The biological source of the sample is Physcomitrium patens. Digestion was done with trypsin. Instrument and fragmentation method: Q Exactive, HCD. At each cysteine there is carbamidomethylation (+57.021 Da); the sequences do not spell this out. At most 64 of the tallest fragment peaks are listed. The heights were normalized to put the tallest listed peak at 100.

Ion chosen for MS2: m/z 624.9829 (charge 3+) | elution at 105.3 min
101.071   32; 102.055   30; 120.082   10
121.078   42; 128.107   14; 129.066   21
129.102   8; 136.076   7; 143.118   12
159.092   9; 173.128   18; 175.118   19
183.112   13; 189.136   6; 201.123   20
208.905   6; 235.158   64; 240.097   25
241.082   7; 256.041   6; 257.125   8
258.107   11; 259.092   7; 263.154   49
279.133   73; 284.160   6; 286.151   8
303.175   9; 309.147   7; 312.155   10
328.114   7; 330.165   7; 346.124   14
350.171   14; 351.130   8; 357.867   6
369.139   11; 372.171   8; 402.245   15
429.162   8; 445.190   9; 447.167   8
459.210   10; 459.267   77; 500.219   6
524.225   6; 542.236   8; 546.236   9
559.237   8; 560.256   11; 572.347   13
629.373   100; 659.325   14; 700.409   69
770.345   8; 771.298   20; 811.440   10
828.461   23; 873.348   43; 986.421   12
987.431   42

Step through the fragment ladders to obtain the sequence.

A neutral mass of 1871.927 Da follows from the precursor at m/z 624.9829 with charge 3+.

y ions read from the C-terminal end; the starting point is water plus a proton (19.018):
y1 175.118: +156.100 = R
y2 303.175: +128.057 = Q
y3 402.245: +99.070 = V
y4 459.267: +57.022 = G
y5 572.347: +113.080 = L/I
y6 629.373: +57.026 = G
y7 700.409: +71.036 = A
y8 828.461: +128.052 = Q
Taking the last y ion from MH+ leaves 1044.47 = unidentified residues

b series, N-terminal residue first, counted from a proton (1.007):
b2 201.123: +200.116 = a gap, perhaps L/I + S, or T + V
b3 330.165: +129.042 = E
b4 445.190: +115.025 = D
b5 546.236: +101.046 = T
b6 659.325: +113.089 = L/I

The complement of y 828.461 lies 386.16 from b 659.325: unidentified residues

Putting the steps together: [200.116 Da]EDTL[386.16 Da]QAGLGVQR. This is not a full sequence. Any L could be I.

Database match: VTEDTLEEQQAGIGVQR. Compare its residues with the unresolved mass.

VT weighs 200.116, for the gap of 200.116.
EEQ weighs 386.144, for the gap of 386.16.
Peptide mass: 1871.922 Da (calculated).

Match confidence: almost certain
Annotation:
imm Q 101.071
imm E 102.055
a2 173.128
y1 175.118
b2-H2O 183.112
b2 201.123
internal QAG 257.125
y2-NH3 286.151
y2 303.175
b3-H2O 312.155
internal TED-H2O 328.114
b3 330.165
internal TED 346.124
y3 402.245
b4 445.190
internal EDTL 459.210
y4 459.267
b5 546.236
y5 572.347
y6 629.373
b6 659.325
y7 700.409
b7-H2O 770.345
y8-NH3 811.440
y8 828.461